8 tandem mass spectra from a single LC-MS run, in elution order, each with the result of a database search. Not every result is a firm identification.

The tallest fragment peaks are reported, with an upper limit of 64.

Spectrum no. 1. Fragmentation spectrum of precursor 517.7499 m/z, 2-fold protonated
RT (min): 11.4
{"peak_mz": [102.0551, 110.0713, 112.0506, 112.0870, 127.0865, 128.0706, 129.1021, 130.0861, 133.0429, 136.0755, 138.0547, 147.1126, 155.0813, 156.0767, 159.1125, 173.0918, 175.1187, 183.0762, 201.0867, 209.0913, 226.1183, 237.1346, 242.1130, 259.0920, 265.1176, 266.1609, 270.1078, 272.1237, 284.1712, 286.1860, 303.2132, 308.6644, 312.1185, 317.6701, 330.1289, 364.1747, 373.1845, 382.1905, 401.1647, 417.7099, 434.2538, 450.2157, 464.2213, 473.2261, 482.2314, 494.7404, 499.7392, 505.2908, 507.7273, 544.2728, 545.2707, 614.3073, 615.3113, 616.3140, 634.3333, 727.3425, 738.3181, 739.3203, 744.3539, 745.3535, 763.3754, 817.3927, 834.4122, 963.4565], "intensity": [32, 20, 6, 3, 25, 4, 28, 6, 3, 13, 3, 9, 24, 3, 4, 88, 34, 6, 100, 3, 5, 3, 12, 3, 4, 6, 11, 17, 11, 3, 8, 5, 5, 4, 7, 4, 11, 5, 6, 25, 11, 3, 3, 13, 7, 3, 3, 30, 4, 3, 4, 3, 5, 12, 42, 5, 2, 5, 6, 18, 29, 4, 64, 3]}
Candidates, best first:
1. AEAEEAMKR | 0.99
Calculated monoisotopic mass: 1033.4862 Da
Error: -1.0 ppm
From protein: Laminin subunit gamma-2 (LAMC2, Q13753)
Peak labels:
102.0551: imm. E
112.0870: imm. R-NH3
173.0918: a(2)
175.1187: y(1)
183.0762: b(2)-H2O
201.0867: b(2)
259.0920: internal-EE
272.1237: b(3)
286.1860: y(2)-NH3
303.2132: y(2)
308.6644: y(5)-H2O(2+)
312.1185: internal-EAE-H2O
317.6701: y(5)(2+)
330.1289: internal-EAE
373.1845: y(6)-H2O(2+)
382.1905: y(6)(2+)
401.1647: b(4)
417.7099: y(7)(2+)
434.2538: y(3)
473.2261: y(8)-H2O(2+)
482.2314: y(8)(2+)
505.2908: y(4)
634.3333: y(5)
763.3754: y(6)
817.3927: y(7)-NH3
834.4122: y(7)
963.4565: y(8)

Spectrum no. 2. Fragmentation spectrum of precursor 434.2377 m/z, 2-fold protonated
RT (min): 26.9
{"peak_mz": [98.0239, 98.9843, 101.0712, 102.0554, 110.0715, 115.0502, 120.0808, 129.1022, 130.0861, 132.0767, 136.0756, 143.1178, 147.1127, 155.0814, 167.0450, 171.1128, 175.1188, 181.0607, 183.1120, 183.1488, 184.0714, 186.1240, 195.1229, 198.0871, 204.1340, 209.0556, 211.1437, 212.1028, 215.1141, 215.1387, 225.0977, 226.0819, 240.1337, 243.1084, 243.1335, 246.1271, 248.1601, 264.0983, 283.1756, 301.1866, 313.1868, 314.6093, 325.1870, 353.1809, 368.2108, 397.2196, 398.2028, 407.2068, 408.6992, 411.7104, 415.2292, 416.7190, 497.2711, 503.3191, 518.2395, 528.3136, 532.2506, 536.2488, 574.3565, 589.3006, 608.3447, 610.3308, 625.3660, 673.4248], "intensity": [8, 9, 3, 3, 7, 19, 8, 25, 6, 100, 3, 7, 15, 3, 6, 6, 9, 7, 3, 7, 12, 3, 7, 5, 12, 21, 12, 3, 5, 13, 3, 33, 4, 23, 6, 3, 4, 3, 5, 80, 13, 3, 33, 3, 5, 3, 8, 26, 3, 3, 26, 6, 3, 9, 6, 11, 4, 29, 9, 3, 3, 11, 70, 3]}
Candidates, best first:
1. NQPLNPGK | 0.99
Calculated monoisotopic mass: 866.4610 Da
Error: -0.2 ppm
From protein: Vascular endothelial growth factor C (VEGFC, P49767)
Peak labels:
101.0712: imm. Q
129.1022: y(1)-H2O
130.0861: y(1)-NH3
147.1127: y(1)
186.1240: y(2)-H2O
204.1340: y(2)
215.1141: a(2)
225.0977: b(2)-H2O
226.0819: b(2)-NH3
243.1084: b(2)
283.1756: y(3)-H2O
301.1866: y(3)
313.1868: y(6)(2+)
325.1870: internal-PLN
397.2196: y(4)-H2O
398.2028: y(4)-NH3
415.2292: y(4)
528.3136: y(5)
608.3447: y(6)-NH3
625.3660: y(6)

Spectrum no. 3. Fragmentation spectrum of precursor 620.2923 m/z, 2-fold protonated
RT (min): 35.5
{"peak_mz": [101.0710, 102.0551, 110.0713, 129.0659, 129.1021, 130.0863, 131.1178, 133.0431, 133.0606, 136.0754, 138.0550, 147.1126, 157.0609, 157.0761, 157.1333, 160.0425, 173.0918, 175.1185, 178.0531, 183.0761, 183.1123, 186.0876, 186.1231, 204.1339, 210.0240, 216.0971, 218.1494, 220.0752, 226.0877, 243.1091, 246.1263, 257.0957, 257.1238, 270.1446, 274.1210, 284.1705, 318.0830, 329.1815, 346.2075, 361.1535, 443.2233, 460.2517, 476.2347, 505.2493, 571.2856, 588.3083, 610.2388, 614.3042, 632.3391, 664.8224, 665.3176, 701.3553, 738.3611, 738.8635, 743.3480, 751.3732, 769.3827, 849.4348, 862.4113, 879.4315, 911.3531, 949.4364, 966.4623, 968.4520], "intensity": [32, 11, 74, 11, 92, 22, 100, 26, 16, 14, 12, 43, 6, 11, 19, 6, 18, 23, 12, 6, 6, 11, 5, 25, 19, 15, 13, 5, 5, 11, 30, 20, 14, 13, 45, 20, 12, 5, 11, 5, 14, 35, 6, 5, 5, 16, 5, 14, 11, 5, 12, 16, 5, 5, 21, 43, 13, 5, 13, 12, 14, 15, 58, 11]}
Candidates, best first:
1. LC[+57.0215]SQYQNQAK | 0.99
Calculated monoisotopic mass: 1238.5714 Da
Error: -1.1 ppm
From protein: Serine protease inhibitor Kazal-type 5 (SPINK5, Q9NQ38)
Peak labels:
101.0710: imm. Q
129.1021: y(1)-H2O
130.0863: y(1)-NH3
133.0431: imm. C(cam)
136.0754: imm. Y
147.1126: y(1)
218.1494: y(2)
246.1263: a(2)
274.1210: b(2)
329.1815: y(3)-NH3
346.2075: y(3)
361.1535: b(3)
443.2233: y(4)-NH3
460.2517: y(4)
571.2856: y(5)-NH3
588.3083: y(5)
751.3732: y(6)
862.4113: y(7)-NH3
879.4315: y(7)
949.4364: y(8)-NH3
966.4623: y(8)

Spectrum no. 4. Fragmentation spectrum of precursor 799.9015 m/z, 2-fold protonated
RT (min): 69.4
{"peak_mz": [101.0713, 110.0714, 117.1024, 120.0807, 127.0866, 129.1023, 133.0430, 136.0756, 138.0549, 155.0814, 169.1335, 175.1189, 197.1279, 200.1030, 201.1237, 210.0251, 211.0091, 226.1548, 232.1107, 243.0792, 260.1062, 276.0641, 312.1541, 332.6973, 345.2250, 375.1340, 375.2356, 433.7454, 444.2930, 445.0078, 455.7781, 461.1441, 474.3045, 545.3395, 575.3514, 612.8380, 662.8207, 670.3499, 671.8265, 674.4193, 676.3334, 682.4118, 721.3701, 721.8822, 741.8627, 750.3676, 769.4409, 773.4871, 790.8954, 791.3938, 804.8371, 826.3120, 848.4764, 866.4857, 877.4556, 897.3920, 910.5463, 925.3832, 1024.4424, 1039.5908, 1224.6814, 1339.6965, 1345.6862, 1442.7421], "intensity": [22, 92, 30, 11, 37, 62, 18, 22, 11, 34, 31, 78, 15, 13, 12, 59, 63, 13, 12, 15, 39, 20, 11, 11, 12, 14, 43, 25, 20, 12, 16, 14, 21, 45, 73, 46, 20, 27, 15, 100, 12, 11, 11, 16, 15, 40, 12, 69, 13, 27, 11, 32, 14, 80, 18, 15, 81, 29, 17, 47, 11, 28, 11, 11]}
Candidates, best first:
1. VC[+57.0215]DGQEHVVTVSLR | 0.99
Calculated monoisotopic mass: 1597.7882 Da
Error: +0.1 ppm
From protein: Growth arrest-specific protein 6 (GAS6, Q14393)
Peak labels:
101.0713: imm. Q
110.0714: imm. H
133.0430: imm. C(cam)
175.1189: y(1)
201.1237: internal-VT
232.1107: a(2)
260.1062: b(2)
276.0641: internal-C[+57.0215]D
375.1340: b(3)
375.2356: y(3)
455.7781: y(8)(2+)
461.1441: internal-C[+57.0215]DGQ
474.3045: y(4)
575.3514: y(5)
612.8380: y(11)(2+)
670.3499: y(12)(2+)
674.4193: y(6)
750.3676: y(13)(2+)
773.4871: y(7)
790.8954: parent-H2O(2+)
791.3938: parent-NH3(2+)
826.3120: b(7)
897.3920: a(8)
910.5463: y(8)
925.3832: b(8)
1024.4424: b(9)
1039.5908: y(9)
1339.6965: y(12)

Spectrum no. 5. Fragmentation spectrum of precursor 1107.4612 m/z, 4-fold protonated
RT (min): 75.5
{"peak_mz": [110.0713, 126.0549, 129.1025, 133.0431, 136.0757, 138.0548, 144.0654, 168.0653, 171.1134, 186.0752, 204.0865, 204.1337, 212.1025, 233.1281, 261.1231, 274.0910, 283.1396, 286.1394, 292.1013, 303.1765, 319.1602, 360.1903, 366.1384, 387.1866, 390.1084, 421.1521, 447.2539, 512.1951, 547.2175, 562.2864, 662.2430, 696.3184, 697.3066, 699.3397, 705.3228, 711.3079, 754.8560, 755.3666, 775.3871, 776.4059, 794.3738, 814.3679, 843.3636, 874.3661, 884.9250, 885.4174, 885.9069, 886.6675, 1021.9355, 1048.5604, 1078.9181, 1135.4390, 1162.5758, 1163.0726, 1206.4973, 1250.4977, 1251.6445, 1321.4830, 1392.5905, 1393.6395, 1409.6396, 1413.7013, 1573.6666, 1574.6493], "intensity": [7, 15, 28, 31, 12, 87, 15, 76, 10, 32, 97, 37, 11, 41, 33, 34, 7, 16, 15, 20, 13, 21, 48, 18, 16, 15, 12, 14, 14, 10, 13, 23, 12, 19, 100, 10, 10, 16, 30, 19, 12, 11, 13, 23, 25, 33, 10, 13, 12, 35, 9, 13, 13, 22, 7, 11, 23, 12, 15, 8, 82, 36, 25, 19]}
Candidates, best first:
1. IGDTC[+57.0215]DNNQDIDEDGHQNNLDNC[+57.0215]PYVPNANQADHDKDGK with an M+1 precursor | 0.60
2. IGDTC[+57.0215]DNN[+0.9840]QDIDEDGHQNNLDNC[+57.0215]PYVPNANQADHDKDGK | 0.05
3. IGDTC[+57.0215]DNNQDIDEDGHQN[+0.9840]NLDNC[+57.0215]PYVPNANQADHDKDGK | 0.05
4. IGDTC[+57.0215]DNNQDIDEDGHQNN[+0.9840]LDNC[+57.0215]PYVPNANQADHDKDGK | 0.05
Peak labels (top candidate):
110.0713: imm. H
129.1025: y(1)-H2O
133.0431: imm. C(cam)
136.0757: imm. Y
171.1134: b(2)
204.1337: y(2)
283.1396: internal-PNA
286.1394: b(3)
319.1602: y(3)
360.1903: internal-PYV
387.1866: b(4)
390.1084: internal-C[+57.0215]DN
421.1521: internal-C[+57.0215]PY
447.2539: y(4)
547.2175: b(5)
562.2864: y(5)
662.2430: b(6)
696.3184: y(13)-H2O(2+)
699.3397: y(6)
705.3228: y(13)(2+)
754.8560: y(14)(2+)
814.3679: y(7)
1409.6396: y(13)

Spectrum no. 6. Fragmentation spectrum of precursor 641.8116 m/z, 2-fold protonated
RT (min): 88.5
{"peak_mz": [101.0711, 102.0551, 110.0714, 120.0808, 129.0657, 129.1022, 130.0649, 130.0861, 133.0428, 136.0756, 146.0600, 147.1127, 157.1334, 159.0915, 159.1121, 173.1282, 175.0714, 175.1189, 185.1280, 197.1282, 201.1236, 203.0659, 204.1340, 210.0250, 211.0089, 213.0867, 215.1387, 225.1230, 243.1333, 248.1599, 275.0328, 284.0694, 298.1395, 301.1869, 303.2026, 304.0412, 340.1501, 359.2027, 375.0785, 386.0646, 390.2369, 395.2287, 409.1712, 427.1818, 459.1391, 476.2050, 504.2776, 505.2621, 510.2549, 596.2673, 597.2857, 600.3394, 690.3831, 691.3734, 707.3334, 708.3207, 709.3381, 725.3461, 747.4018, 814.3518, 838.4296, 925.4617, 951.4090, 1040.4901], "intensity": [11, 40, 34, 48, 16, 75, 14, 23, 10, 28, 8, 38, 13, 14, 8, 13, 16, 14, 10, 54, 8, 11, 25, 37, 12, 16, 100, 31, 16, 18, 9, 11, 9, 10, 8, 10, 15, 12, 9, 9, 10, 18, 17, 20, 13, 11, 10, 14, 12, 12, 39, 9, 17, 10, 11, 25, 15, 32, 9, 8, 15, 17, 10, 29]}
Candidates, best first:
1. EIN[+0.9840]SLQSDFTK | 0.99
Calculated monoisotopic mass: 1281.6089 Da
Error: -0.2 ppm
From protein: Laminin subunit alpha-3 (LAMA3, Q16787)
Peak labels:
101.0711: imm. Q
102.0551: a(1)
120.0808: imm. F
129.1022: y(1)-H2O
130.0861: y(1)-NH3
147.1127: y(1)
173.1282: internal-SL-CO
175.0714: internal-N[+0.9840]S-CO
201.1236: internal-SL
203.0659: internal-N[+0.9840]S
215.1387: a(2)
225.1230: b(2)-H2O
243.1333: b(2)
248.1599: y(2)
340.1501: b(3)-H2O
395.2287: y(3)
427.1818: b(4)-H2O
510.2549: y(4)
597.2857: y(5)
707.3334: y(6)-H2O
708.3207: y(6)-NH3
725.3461: y(6)
838.4296: y(7)
925.4617: y(8)
1040.4901: y(9)

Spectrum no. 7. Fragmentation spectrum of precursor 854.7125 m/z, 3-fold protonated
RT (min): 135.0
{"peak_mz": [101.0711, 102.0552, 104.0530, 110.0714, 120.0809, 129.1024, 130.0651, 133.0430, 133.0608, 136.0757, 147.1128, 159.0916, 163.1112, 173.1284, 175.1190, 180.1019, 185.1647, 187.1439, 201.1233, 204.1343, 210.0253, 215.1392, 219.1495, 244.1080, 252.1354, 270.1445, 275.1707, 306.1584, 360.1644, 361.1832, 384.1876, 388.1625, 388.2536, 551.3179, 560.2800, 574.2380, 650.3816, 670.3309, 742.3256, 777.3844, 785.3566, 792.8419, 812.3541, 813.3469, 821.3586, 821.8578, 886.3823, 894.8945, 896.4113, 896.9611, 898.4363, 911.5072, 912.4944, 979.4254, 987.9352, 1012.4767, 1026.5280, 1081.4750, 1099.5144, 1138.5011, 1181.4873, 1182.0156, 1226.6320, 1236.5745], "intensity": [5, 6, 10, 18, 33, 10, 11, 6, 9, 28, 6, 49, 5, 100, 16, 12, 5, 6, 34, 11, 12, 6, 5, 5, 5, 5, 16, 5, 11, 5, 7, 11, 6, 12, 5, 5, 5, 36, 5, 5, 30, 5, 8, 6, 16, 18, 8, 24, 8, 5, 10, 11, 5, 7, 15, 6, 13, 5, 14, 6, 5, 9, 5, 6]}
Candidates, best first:
1. SLSGGWWFGTC[+57.0215]SHSNLN[+0.9840]GQYFR | 0.99
Calculated monoisotopic mass: 2561.1182 Da
Error: -1.0 ppm
From protein: Angiopoietin-related protein 4 (ANGPTL4, Q9BY76)
Peak labels:
101.0711: imm. Q
110.0714: imm. H
120.0809: imm. F
133.0430: imm. C(cam)
136.0757: imm. Y
159.0916: imm. W
173.1284: a(2)
175.1190: y(1)
201.1233: b(2)
244.1080: internal-GW
270.1445: b(3)-H2O
384.1876: b(5)-H2O
388.1625: internal-SGGW
670.3309: y(5)
742.3256: y(12)(2+)
785.3566: y(6)
792.8419: y(13)(2+)
812.3541: y(14)-H2O(2+)
821.3586: y(14)(2+)
821.8578: y(14)(2+) M+1
886.3823: y(15)-NH3(2+)
894.8945: y(15)(2+)
898.4363: y(7)
979.4254: y(16)-NH3(2+)
987.9352: y(16)(2+)
1012.4767: y(8)
1099.5144: y(9)
1181.4873: y(20)(2+)
1236.5745: y(10)

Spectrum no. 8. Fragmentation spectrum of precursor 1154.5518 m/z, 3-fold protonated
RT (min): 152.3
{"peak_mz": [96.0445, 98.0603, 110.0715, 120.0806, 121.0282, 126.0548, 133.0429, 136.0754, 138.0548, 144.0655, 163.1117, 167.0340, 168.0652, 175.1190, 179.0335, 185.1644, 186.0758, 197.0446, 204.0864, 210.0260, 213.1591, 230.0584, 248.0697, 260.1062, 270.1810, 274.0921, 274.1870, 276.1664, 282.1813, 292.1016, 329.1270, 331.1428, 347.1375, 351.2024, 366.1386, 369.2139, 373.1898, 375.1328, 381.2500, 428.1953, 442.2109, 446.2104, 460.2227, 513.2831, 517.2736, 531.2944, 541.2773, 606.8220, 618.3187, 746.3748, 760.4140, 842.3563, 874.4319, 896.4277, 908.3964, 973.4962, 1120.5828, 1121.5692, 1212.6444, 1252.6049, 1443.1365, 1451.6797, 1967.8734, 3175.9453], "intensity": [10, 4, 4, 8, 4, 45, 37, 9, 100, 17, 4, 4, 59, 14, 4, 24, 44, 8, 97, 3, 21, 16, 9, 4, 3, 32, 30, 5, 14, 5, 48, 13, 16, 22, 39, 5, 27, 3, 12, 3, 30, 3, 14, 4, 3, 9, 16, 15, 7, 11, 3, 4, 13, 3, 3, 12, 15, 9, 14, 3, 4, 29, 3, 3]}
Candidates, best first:
1. LVC[+57.0215]SVPGEDGIETHFDELQDVFVQQTQDVR with an M+1 precursor | 0.90
Calculated monoisotopic mass: 3459.6253 Da
From protein: Semaphorin-3F (SEMA3F, Q13275)
Peak labels:
110.0715: imm. H
120.0806: imm. F
133.0429: imm. C(cam)
175.1190: y(1)
185.1644: a(2)
213.1591: b(2)
274.1870: y(2)
329.1270: internal-VC[+57.0215]S-H2O
347.1375: internal-VC[+57.0215]S
373.1898: b(3)
442.2109: b(4)-H2O
460.2227: b(4)
517.2736: y(4)
541.2773: b(5)-H2O
618.3187: y(5)
746.3748: y(6)
874.4319: y(7)
973.4962: y(8)
1120.5828: y(9)
1252.6049: y(21)(2+)
1451.6797: y(25)(2+)

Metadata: The biological material was derived from Homo sapiens. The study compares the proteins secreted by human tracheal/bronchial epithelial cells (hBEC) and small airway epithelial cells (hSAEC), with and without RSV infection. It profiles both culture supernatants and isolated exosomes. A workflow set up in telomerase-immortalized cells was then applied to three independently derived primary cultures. Digested with trypsin. Fragmentation mode: HCD.